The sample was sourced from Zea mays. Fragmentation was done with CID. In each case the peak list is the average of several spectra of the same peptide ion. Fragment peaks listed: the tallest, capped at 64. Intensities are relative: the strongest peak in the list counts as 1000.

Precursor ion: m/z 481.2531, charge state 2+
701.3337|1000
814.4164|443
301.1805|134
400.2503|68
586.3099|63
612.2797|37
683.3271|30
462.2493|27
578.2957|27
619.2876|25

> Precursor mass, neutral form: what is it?
960.492 Da, which is the difference m/z − 1.00728 multiplied by 2.

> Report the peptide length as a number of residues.
9 residues in total.

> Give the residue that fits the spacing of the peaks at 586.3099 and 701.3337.
Gap: 115.0238 | Match: asparagine (N) with deamidation | Residue mass: 115.0269

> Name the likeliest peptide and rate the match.
* FLN[Deamidated]GEVGPK (secure)

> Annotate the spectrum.
y3+ (301.1805), y4+ (400.2503), y6+ (586.3099), y7-H2O+ (683.3271), y7+ (701.3337), y8+ (814.4164)

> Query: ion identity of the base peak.
Peak m/z 701.3337 -> y7+: the last 7 residues (NGEVGPK), charge 1+.

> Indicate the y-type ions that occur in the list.
y3, y4, y6, y7 and y8.

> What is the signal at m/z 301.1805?
You are looking at y3+ at m/z 301.1805, which corresponds to the last 3 residues (GPK), charge 1+.